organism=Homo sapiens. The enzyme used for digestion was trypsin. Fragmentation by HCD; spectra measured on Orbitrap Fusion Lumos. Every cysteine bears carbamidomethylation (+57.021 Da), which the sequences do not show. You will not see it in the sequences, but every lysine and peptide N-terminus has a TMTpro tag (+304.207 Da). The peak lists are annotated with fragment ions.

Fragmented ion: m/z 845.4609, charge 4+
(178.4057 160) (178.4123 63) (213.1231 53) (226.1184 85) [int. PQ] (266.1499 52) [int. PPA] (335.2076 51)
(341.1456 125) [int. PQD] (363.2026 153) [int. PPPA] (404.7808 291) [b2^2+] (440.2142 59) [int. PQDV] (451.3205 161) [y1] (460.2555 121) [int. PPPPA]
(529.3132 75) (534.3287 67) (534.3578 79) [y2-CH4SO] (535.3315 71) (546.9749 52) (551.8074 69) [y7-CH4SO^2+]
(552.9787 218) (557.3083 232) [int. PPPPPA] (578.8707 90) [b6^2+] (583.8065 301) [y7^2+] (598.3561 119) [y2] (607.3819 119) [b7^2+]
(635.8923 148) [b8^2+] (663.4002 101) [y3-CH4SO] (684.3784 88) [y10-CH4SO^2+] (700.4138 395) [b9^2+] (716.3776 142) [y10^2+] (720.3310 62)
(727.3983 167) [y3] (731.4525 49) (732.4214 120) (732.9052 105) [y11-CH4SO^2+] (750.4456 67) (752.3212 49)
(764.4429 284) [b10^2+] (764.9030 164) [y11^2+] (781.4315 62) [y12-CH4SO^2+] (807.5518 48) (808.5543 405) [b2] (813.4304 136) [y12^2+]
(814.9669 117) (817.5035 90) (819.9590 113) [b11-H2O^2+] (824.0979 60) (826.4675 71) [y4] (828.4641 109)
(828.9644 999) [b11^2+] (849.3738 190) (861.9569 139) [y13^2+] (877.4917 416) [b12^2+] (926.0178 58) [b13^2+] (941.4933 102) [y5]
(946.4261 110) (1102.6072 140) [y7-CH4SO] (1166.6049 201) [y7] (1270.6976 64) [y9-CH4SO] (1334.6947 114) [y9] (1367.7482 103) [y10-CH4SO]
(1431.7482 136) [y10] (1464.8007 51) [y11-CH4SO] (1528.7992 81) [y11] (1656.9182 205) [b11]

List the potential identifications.
- AKPPPGGGEQEPPPPPAPQDVEM[+15.9949]K 99%

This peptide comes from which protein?
26S proteasome non-ATPase regulatory subunit 3 (PSMD3, O43242), residues 15 to 38.